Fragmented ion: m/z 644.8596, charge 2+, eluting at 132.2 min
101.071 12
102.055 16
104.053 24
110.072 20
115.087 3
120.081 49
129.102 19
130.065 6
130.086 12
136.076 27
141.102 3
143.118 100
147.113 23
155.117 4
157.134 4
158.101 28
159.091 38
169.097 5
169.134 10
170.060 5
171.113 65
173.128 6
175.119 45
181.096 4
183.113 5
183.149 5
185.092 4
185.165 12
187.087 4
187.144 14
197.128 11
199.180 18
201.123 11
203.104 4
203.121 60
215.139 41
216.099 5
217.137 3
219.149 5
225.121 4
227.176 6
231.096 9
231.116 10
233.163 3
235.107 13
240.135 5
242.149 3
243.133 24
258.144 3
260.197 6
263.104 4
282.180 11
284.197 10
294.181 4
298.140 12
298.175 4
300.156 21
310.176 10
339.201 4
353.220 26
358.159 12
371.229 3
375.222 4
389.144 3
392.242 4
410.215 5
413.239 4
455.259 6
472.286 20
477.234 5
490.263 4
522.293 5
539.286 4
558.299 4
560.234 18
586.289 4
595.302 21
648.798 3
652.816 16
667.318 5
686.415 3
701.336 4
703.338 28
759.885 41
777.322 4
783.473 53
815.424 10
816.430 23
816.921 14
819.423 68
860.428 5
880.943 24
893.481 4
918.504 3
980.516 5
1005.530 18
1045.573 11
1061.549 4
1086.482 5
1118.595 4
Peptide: AVISVPAEFDLK
How sure: near certain, 99%
Matched intensity: 33%
Bond coverage: 8 of 11
Protein match: Heat shock 70 kDa protein 13 (HSPA13, P48723)
Organism: Homo sapiens
Observed mass: 1287.705 Da
Specificity: one end was not made by the enzyme
Ions assigned: {"imm(E)": 102.055, "imm(F)": 120.081, "y1-H2O": 129.102, "y1-NH3": 130.086, "a2": 143.118, "y1": 147.113, "b2": 171.113, "y2": 260.197, "b3": 284.197, "int. PAE": 298.140, "b4-H2O": 353.220, "b4": 371.229, "y3": 375.222, "y7++": 410.215, "y4": 522.293, "int. PAEFD": 560.234, "y7": 819.423, "y9": 1005.530, "y10": 1118.595}

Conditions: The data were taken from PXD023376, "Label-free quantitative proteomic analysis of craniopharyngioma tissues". Organism of origin: Homo sapiens. Experimental condition: material: tumor tissue; clinical group: adamantinomatous craniopharyngioma. The digest was prepared with trypsin. Spectra from Q Exactive Plus, fragmentation method HCD.